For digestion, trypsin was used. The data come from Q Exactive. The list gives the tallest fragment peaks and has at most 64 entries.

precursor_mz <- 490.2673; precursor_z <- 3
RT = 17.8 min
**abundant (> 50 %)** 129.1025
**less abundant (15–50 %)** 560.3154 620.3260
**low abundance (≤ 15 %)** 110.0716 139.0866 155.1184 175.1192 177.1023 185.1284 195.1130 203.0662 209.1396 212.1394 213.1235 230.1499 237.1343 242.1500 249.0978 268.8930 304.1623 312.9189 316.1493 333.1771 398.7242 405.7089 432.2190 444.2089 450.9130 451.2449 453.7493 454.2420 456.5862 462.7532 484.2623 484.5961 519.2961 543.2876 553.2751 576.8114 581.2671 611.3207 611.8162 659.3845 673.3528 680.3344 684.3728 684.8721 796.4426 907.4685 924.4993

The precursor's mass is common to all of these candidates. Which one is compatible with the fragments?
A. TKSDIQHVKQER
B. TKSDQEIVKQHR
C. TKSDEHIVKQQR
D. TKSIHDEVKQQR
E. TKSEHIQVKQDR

A

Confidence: confident
Peak assignments: 110.0716 immonium H, 175.1192 y1, 203.0662 int SD, 209.1396 int HV-CO, 212.1394 b2-H2O, 213.1235 b2-NH3, 230.1499 b2, 237.1343 int HV, 242.1500 int IQ, 304.1623 y2, 316.1493 int SDI, 398.7242 y6 2+, 405.7089 b7 2+, 432.2190 y3, 444.2089 int SDIQ, 453.7493 y7-H2O 2+, 454.2420 y7-NH3 2+, 456.5862 y11 3+, 462.7532 y7 2+, 484.2623 p-H2O 3+, 484.5961 p-NH3 3+, 519.2961 b9 2+, 543.2876 y4-NH3, 560.3154 y4, 576.8114 y9 2+, 611.3207 y10-H2O 2+, 611.8162 y10-NH3 2+, 620.3260 y10 2+, 659.3845 y5, 673.3528 b6, 684.3728 y11 2+, 684.8721 y11 2+ iso1, 796.4426 y6, 907.4685 y7-NH3, 924.4993 y7